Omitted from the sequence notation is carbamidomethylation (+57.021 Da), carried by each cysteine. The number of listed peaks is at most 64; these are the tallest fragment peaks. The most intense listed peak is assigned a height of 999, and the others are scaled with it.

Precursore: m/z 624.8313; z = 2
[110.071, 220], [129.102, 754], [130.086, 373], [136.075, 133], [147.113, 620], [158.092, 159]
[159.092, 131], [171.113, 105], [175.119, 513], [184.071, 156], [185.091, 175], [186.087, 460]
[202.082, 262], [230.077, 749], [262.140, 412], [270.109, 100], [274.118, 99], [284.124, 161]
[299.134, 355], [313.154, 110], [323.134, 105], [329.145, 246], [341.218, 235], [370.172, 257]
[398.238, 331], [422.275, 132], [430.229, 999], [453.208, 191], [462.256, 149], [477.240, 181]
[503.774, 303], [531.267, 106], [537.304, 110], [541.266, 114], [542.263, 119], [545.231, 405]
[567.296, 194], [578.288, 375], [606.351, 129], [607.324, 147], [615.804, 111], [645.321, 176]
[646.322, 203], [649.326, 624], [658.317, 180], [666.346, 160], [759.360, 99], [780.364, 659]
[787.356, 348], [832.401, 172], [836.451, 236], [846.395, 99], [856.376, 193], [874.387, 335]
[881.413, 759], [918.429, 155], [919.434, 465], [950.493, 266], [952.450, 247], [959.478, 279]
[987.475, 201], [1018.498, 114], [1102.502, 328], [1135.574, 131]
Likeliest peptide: LGQNGIEDFKK (firm)
Molecular formula: C55H89N15O18 | Monoisotopic mass: 1247.6510 Da | Backbone bonds with an ion: 8 of 10 | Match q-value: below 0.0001 | Order not shown by the fragments: G5-I6, F9-K10
Marked peaks:
y1-H2O+: 129.102
y1+: 147.113
y1-NH3+: 130.086
y8+: 950.493
y7+: 836.451
b5-NH3+: 453.208
y5+: 666.346
y3+: 422.275
y10+: 1135.574
y4+: 537.304
y9-NH3++: 531.267
b2+: 171.113

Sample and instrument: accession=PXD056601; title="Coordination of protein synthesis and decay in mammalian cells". This one is from Mus musculus. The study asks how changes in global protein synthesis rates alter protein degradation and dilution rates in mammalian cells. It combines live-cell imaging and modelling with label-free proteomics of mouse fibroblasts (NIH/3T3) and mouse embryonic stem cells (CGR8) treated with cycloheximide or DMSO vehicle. The digestion used trypsin. Measured on Orbitrap Exploris 480 (HCD).